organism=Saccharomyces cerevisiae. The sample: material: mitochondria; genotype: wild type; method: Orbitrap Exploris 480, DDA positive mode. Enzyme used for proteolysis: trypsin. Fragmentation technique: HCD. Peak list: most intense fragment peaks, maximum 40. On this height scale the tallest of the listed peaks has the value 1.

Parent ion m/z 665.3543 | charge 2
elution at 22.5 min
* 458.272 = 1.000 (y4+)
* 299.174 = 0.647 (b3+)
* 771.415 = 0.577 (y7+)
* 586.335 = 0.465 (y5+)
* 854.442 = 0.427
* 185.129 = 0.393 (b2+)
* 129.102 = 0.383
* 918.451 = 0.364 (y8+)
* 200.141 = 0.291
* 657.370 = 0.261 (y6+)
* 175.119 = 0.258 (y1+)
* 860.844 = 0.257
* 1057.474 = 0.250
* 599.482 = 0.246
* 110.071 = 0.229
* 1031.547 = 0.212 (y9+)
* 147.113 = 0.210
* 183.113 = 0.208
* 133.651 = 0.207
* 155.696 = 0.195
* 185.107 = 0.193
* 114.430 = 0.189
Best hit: LANLM[+15.9949]NAQPSVR (99%)
Molecular formula: C55H96N18O18S
Explained intensity: 56%
Backbone bonds with an ion: 8 of 11
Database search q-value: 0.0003
Protein's organism: Saccharomyces cerevisiae
Measured neutral mass: 1328.694 Da